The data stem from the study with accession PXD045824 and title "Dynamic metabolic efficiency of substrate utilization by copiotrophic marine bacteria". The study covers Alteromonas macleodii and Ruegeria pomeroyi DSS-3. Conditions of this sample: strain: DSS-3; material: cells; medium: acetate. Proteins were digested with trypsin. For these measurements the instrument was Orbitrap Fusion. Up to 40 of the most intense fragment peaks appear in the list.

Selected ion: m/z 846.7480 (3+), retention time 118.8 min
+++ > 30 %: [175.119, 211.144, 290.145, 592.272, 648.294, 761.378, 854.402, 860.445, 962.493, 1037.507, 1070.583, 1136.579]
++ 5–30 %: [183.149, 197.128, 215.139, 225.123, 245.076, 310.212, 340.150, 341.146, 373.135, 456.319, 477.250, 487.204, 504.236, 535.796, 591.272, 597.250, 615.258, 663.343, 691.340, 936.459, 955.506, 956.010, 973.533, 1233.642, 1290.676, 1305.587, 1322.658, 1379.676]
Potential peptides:
#1 ELDEQPPGPQDVYPLVLGSVDDR (confidence 99%)
Modified residues: none
Share of listed intensity explained: 72%
Backbone bonds with an ion: 12 of 22
Protein's organism: Ruegeria pomeroyi
Fragment assignments: 1070.583 -> y10, 648.294 -> y6, 592.272 -> int(PPGPQD), 761.378 -> y7, 290.145 -> y2, 175.119 -> y1, 962.493 -> y18^2+, 211.144 -> int(PL), 860.445 -> y8, 245.076 -> int(DE), 183.149 -> int(PL-CO), 615.258 -> b5, 310.212 -> int(PLV), 340.150 -> b3-H2O, 1233.642 -> y11, 373.135 -> int(DEQ), 591.272 -> y5, 973.533 -> y9, 341.146 -> int(PQD), 535.796 -> y10^2+, 504.236 -> y4, 597.250 -> b5-H2O, 1305.587 -> b12, 225.123 -> b2-H2O, 487.204 -> b4, 215.139 -> a2
Looks chimeric with: GSGLGWVTAEYGMLPR/2 at m/z 847.42, with 936.459 -> y8, 1037.507 -> y9, 1136.579 -> y10, 1322.658 -> y11, 1379.676 -> y12